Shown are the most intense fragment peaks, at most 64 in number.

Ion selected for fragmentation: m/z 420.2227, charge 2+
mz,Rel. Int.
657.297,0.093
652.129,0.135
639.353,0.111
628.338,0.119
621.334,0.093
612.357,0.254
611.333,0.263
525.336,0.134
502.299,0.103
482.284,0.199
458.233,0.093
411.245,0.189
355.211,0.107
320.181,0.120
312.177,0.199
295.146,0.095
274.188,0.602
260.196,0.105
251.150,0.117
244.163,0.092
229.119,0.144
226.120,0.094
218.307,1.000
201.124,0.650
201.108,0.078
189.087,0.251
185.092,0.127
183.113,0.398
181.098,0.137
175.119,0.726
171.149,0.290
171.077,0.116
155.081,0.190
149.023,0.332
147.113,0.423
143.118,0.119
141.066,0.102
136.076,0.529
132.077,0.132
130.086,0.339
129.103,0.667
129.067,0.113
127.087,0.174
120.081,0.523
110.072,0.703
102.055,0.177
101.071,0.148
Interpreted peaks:
y1+	175.12
y2+	312.18
y4+	482.28
y5+	611.33
b2+	229.12
a2+	201.12
immonium E	102.06
immonium H	110.07
Rank 1: DLEGLHR
Match probability: 0.40
Alternatives: DLEAHVR, probability 0.20
Precursor neutral mass: 838.431 Da

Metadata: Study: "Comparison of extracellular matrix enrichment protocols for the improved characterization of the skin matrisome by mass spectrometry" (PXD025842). Organism of origin: Mus musculus. Experimental condition: material: back skin; extract: enzymatic decellularization (phospholipase A2). The digestion used trypsin. Acquisition instrument: Q Exactive HF.